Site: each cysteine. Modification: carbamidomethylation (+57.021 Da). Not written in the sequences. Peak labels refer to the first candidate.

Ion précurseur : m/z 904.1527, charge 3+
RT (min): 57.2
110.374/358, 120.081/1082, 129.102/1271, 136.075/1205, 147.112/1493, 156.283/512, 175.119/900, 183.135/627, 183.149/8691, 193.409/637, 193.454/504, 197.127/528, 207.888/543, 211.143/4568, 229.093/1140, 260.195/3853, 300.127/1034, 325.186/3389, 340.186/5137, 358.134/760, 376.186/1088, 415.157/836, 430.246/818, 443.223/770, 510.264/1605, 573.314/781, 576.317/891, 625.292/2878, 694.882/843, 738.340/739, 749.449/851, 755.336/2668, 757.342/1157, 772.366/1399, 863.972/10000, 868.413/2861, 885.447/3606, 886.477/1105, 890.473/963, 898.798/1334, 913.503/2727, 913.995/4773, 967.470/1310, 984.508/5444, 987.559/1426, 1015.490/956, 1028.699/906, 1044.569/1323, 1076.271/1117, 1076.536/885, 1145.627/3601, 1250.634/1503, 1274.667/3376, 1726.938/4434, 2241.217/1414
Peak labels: 147.112 is y1, 260.195 is y2, 749.449 is y6, 987.559 is y8, 1145.627 is y10, 573.314 is y10^2, 1274.667 is y11, 1726.938 is y15, 863.972 is y15^2, 913.503 is y16^2, 1250.634 is y22^2, 211.143 is b2, 325.186 is b3, 510.264 is b5, 625.292 is b6, 772.366 is b7, 885.447 is b8, 984.508 is b9, 129.102 is y1-H2O, 755.336 is b7-NH3, 868.413 is b8-NH3, 967.470 is b9-NH3, 183.149 is a2, 197.127 is int VP, 229.093 is int NN, 300.127 is int NNA, 340.186 is int PIE, 376.186 is int DFI, 415.157 is int NNAD, 120.081 is Imm-F, 136.075 is Imm-Y
Interpretation: PINNADFIVPIEIEGTTHQVYVLK
Estimated probability: 0.99
Modified residues: none
Molecular formula: C125H196N30O37
Monoisotopic mass: 2709.4378 Da
Error: -0.6 ppm
Share of listed intensity explained: 78%
Backbone bonds with an ion: 13 of 23
Protein's organism: Homo sapiens
Measured neutral mass: 2709.436 Da

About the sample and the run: Organism of origin: Homo sapiens. The peptides come from proteins digested with trypsin. The experiment used HCD for fragmentation.